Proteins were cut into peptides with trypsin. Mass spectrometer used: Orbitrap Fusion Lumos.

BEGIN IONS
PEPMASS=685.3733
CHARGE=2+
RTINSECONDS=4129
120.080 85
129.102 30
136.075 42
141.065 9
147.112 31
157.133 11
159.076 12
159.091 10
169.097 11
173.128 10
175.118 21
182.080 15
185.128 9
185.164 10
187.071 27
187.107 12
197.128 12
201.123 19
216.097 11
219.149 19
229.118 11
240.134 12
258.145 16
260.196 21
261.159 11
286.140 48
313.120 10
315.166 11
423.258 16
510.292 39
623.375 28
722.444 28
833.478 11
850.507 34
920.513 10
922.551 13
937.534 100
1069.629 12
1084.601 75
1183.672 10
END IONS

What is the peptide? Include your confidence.
ADVFSQVLSYLK, near certain

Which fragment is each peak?
imm. F (120.08) | y(1)-H2O (129.10) | imm. Y (136.08) | y(1) (147.11) | a(2) (159.08) | int(LS-CO) (173.13) | b(2) (187.07) | int(LS) (201.12) | int(SQ) (216.10) | a(3) (258.15) | y(2) (260.20) | b(3) (286.14) | int(SQV) (315.17) | y(3) (423.26) | y(4) (510.29) | y(5) (623.38) | y(6) (722.44) | y(7)-NH3 (833.48) | y(7) (850.51) | y(8)-NH3 (920.51) | y(8) (937.53) | y(9) (1084.60) | y(10) (1183.67)

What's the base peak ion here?
What appears at m/z 937.534 is y(8), namely the last 8 residues (SQVLSYLK), charge 1+.

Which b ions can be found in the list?
b2 and b3.